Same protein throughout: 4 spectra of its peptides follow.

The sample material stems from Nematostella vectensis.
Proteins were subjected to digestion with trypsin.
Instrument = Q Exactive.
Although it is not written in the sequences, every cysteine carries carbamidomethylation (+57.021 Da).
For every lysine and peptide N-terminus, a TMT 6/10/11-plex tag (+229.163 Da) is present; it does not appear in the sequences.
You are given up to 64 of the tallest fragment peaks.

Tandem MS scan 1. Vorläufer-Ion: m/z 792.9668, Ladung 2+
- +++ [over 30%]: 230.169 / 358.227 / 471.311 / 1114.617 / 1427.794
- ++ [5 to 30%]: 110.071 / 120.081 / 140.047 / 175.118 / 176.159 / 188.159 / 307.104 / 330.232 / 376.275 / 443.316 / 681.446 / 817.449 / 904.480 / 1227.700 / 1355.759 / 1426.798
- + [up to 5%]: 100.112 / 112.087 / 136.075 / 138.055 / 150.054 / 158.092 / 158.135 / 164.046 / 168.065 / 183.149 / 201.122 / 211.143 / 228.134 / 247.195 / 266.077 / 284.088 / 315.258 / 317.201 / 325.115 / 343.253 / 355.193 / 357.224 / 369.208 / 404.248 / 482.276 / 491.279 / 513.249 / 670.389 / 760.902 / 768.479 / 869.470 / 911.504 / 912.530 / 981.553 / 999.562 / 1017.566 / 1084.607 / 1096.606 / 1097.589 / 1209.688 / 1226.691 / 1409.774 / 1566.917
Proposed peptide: QIPISGSSLNLAR
Certainty: almost certain
Peaks accounted for: Imm-R-NH3 at 112.087, y1-NH3 at 158.092, y1 at 175.118, internal IP-CO at 183.149, internal IS at 201.122, internal IP at 211.143, internal LN at 228.134, intact tag at 230.169, a1 at 330.232, b1 at 358.227, a2 at 443.316, b2 at 471.311, b4 at 681.446, b5 at 768.479, y8 at 817.449, y9 at 904.480, b7 at 912.530, b8-H2O at 981.553, b8 at 999.562, y10 at 1017.566, y11-H2O at 1096.606, y11-NH3 at 1097.589, y11 at 1114.617, b10 at 1226.691, y12 at 1227.700

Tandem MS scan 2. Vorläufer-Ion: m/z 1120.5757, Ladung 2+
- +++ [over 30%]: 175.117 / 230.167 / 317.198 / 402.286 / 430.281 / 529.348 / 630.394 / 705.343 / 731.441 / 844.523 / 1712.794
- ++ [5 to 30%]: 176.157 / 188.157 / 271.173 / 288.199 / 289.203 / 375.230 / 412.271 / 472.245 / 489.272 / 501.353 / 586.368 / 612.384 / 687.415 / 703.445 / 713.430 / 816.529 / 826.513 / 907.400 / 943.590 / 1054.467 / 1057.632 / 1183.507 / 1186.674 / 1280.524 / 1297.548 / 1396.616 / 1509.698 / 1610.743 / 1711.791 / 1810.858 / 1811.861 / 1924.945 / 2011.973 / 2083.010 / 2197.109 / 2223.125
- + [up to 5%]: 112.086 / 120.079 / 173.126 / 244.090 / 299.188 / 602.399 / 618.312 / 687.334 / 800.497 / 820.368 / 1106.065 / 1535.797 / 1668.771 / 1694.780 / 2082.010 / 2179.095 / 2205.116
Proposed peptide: SLVTTLVNQ(+0.98)FSDSENSIR
Certainty: almost certain
Peaks accounted for: Imm-R-NH3 at 112.086, Imm-F at 120.079, y1 at 175.117, intact tag at 230.167, internal NQ(+0.98) at 244.090, y2-NH3 at 271.173, y2 at 288.199, a1 at 289.203, b1 at 317.198, y3 at 375.230, a2 at 402.286, b2-H2O at 412.271, b2 at 430.281, y4-NH3 at 472.245, y4 at 489.272, a3 at 501.353, b3 at 529.348, a4 at 602.399, b4-H2O at 612.384, y5 at 618.312, b4 at 630.394, y6-H2O at 687.334, a5 at 703.445, y6 at 705.343, b5-H2O at 713.430, b5 at 731.441, a6 at 816.529, y7 at 820.368, b6-H2O at 826.513, b6 at 844.523, y8 at 907.400, b7 at 943.590, y9 at 1054.467, b8 at 1057.632, y10 at 1183.507, b9 at 1186.674, y11-NH3 at 1280.524, y11 at 1297.548, y12 at 1396.616, y13 at 1509.698, b12 at 1535.797, y14 at 1610.743, y15 at 1711.791, y16 at 1810.858

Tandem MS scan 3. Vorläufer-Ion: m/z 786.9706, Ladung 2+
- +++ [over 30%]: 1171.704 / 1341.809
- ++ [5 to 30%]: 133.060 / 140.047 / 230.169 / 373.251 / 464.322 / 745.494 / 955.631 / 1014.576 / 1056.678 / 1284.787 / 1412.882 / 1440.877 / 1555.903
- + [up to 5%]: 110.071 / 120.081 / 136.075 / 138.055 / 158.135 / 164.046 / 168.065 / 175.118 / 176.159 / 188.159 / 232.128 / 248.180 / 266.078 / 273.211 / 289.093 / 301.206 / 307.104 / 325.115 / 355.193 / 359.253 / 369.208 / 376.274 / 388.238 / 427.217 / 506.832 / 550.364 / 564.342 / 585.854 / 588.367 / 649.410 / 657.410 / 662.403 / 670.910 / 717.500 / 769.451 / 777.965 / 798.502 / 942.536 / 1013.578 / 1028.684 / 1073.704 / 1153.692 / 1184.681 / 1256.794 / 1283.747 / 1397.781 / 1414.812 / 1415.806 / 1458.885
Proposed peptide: ASKPLTDLGVN
Certainty: almost certain
Peaks accounted for: y1 at 133.060, intact tag at 230.169, y2 at 232.128, a1 at 273.211, b1 at 301.206, b2 at 388.238, internal PLTD at 427.217, b9-H2O²⁺ at 662.403, a3 at 717.500, b3 at 745.494, parent-H2O²⁺ at 777.965, b5 at 955.631, a6 at 1028.684, b6 at 1056.678, b7-H2O at 1153.692, b7 at 1171.704, a8 at 1256.794, b8 at 1284.787, b9 at 1341.809, a10 at 1412.882, b10 at 1440.877

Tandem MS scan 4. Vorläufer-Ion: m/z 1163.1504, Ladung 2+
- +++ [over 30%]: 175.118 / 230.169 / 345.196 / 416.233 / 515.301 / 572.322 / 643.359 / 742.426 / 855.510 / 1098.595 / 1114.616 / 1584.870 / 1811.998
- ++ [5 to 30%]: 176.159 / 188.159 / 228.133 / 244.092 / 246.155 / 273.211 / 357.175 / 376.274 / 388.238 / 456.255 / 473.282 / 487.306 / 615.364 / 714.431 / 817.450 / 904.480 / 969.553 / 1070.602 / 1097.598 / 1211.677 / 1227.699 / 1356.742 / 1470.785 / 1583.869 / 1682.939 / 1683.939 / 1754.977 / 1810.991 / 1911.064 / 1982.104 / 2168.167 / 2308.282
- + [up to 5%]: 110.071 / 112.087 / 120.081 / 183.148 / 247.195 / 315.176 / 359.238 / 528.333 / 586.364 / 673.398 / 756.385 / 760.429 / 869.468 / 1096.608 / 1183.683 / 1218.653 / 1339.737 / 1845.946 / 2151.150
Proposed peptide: DAVGAVINQ(+0.98)IPISGSSLNLAR
Certainty: almost certain
Peaks accounted for: Imm-R-NH3 at 112.087, y1 at 175.118, internal IN at 228.133, intact tag at 230.169, internal NQ(+0.98) at 244.092, y2 at 246.155, b1 at 345.196, internal INQ(+0.98) at 357.175, y3 at 359.238, a2 at 388.238, b2 at 416.233, y4-NH3 at 456.255, y4 at 473.282, a3 at 487.306, b3 at 515.301, b4 at 572.322, y5 at 586.364, a5 at 615.364, b5 at 643.359, y6 at 673.398, a6 at 714.431, b6 at 742.426, y7 at 760.429, y8 at 817.450, b7 at 855.510, y9 at 904.480, b8 at 969.553, a9 at 1070.602, y11-H2O at 1096.608, y11-NH3 at 1097.598, b9 at 1098.595, y11 at 1114.616, a10 at 1183.683, b10 at 1211.677, y12 at 1227.699, y13 at 1356.742, y14 at 1470.785, y15 at 1583.869, y16 at 1682.939, y18 at 1810.991

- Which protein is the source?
  Uncharacterized protein (NEMVEDRAFT_v1g207973, A7S7G4).

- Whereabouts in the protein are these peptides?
  SLVTTLVNQFSDSENSIR (91-108), ASKPLTDLGVN (194-204), DAVGAVINQIPISGSSLNLAR (1043-1063), QIPISGSSLNLAR (1051-1063).

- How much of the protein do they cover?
  The peptides cover 50 of the 1221 residues, i.e. 4%.